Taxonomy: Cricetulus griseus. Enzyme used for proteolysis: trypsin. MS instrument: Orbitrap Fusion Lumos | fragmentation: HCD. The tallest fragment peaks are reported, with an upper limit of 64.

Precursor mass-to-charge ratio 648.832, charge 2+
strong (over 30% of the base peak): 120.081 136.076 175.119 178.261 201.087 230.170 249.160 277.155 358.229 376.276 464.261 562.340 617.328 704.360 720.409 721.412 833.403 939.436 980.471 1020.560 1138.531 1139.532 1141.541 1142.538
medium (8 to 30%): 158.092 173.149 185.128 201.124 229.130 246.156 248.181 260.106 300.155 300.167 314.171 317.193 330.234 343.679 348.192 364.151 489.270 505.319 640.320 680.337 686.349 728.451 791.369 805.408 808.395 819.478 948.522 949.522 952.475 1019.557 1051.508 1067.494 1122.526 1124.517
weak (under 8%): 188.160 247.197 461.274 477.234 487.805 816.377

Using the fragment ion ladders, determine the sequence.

Neutral precursor mass: 1295.649 Da, from m/z 648.832 at charge 2+.

y ions: C-terminus first, starting mass water plus a proton (19.018):
y1 175.119: +156.101 = R
y2 246.156: +71.037 = A
y3 317.193: +71.037 = A
y4 464.261: +147.068 = F
y6 680.337: +216.076 = maybe D + T, or E + S; order not shown
y7 808.395: +128.058 = Q
y8 939.436: +131.041 = M
Whole peptide (MH+) minus the last y ion: 357.22 = Q with the terminal +229.16

b ions read from the N-terminal end; the starting point is a proton (1.007):
b1 358.229: +357.222 = Q with the terminal +229.16
b2 489.270: +131.041 = M
b3 617.328: +128.058 = Q
b4 704.360: +87.032 = S
b5 833.403: +129.043 = E
b6 980.471: +147.068 = F
b7 1051.508: +71.037 = A
From the final b ion to the whole peptide (MH+ minus water): 227.14 = maybe A + R, or L/I + N, or Q + V; order not shown

The sequence assigned to this spectrum is (tmt)-QMQSEFAAR, and its computed mass is 1295.650 Da.

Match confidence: 99%
Labelled peaks: 120.081 [imm(F)]; 158.092 [y1-NH3]; 175.119 [y1]; 229.130 [y2-NH3]; 230.170 [cleaved tag]; 246.156 [y2]; 300.167 [y3-NH3]; 317.193 [y3]; 330.234 [a1]; 358.229 [b1]; 364.151 [int SEF]; 461.274 [a2]; 464.261 [y4]; 489.270 [b2]; 617.328 [b3]; 640.320 [parent-NH3²⁺]; 680.337 [y6]; 686.349 [b4-H2O]; 704.360 [b4]; 791.369 [y7-NH3]; 805.408 [a5]; 808.395 [y7]; 816.377 [b5-NH3]; 833.403 [b5]; 939.436 [y8]; 952.475 [a6]; 980.471 [b6]; 1051.508 [b7]